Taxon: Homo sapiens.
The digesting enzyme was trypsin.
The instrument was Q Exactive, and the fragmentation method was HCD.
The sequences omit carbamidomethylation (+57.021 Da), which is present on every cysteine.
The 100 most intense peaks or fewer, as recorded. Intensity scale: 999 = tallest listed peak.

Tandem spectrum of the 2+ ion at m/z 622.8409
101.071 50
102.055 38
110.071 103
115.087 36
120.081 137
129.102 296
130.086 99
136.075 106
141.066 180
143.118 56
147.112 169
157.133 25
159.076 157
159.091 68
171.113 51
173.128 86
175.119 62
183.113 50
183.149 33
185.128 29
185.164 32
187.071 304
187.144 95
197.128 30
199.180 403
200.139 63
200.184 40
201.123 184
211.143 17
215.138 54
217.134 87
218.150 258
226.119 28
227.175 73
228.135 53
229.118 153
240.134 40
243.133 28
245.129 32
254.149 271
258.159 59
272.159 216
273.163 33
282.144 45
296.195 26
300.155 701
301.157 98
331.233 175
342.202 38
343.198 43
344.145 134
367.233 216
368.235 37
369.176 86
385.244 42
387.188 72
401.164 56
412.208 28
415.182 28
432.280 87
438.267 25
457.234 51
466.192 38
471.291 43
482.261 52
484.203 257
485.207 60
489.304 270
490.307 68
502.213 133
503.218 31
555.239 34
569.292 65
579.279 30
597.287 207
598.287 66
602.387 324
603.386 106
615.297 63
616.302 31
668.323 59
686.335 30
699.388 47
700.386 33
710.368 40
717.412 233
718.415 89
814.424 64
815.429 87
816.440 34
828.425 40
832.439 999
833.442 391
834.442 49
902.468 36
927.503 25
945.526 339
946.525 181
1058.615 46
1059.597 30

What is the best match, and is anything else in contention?
ADLIN[+0.9840]N[+0.9840]LGTIAK - 0.99

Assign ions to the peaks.
832.44 y8, 300.16 b3, 199.18 int LI-CO, 833.44 y8 13C, 945.53 y9, 602.39 y6, 187.07 b2, 129.10 y1-H2O, 489.30 y5, 218.15 y2, 717.41 y7, 272.16 a3, 201.12 y2-NH3, 946.53 y9 13C, 331.23 y3, 147.11 y1, 159.08 a2, 229.12 int DL, 344.15 int IN[+0.9840]N[+0.9840], 603.39 y6 13C, 130.09 y1-NH3, 301.16 b3 13C, 187.14 int TI-CO, 718.42 y7 13C, 432.28 y4, 227.18 int LI, 387.19 int N[+0.9840]LGT, 490.31 y5 13C, 814.42 y8-H2O, 200.14 y2-H2O, 401.16 int N[+0.9840]N[+0.9840]LG, 143.12 int LG-CO, 215.14 int TI, 171.11 int LG, 834.44 y8 13C2, 1058.62 y10, 282.14 b3-H2O, 343.20 int GTIA, 471.29 y5-H2O, 385.24 int LGTI, 200.18 int LI-CO 13C, 342.20 int DLI, 273.16 a3 13C, 197.13 int TI-H2O, 185.13 int IA, 157.13 int IA-CO

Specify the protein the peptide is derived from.
Heat shock protein HSP 90-alpha A2 (HSP90AA2P, Q14568), residues 101 to 112 (shared; other genes: 3).

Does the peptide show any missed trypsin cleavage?
No missed sites.

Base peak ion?
Peak m/z 832.439 -> y8: the last 8 residues (NNLGTIAK), charge 1+.